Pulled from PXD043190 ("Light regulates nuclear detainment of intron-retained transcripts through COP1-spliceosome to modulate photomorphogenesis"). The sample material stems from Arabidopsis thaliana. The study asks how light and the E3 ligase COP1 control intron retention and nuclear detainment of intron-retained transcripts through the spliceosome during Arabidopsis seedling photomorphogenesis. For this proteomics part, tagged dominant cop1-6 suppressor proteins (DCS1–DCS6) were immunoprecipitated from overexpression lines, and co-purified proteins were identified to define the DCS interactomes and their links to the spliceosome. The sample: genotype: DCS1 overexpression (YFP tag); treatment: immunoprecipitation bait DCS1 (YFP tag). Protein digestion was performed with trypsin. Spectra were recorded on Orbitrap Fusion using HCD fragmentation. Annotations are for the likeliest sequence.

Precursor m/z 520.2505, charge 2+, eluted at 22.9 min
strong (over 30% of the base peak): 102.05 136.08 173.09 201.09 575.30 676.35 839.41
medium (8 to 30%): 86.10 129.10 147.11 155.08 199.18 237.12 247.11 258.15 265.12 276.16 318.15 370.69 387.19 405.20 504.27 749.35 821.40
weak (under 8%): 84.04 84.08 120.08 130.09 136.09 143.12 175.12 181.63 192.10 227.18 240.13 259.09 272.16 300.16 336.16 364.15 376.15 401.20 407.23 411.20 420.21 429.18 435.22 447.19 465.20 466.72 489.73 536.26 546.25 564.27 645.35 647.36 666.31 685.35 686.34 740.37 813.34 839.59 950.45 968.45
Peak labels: a2 173.09 | y7 839.41 | immonium Y 136.08 | b2 201.09 | y6 676.35 | y5 575.30 | immonium E 102.05 | y4 504.27 | y2 276.16 | y3 405.20 | y3-H2O 387.19 | internal-YT 265.12 | y7-H2O 821.40 | y2-H2O 258.15 | internal-YT-CO 237.12 | y1 147.11 | y1-H2O 129.10 | internal-YT-H2O 247.11 | b4-H2O 447.19 | immonium E-H2O 84.04 | a3 336.16 | y1-NH3 130.09 | internal-EE 259.09 | b4 465.20 | y7(2+) 420.21 | y8-H2O 950.45 | immonium K-NH3 84.08 | y8 968.45 | internal-TAV 272.16 | y7-H2O(2+) 411.20 | b3 364.15 | internal-AVE 300.16
Proposed sequence: AEYTAVEEK
Confidence: 0.99
Modifications: none
Monoisotopic mass: 1038.4870 Da
Error: -0.5 ppm
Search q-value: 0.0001
Observed mass: 1038.486 Da
Specificity: one end was not made by the enzyme
Residues whose order the peaks leave open: none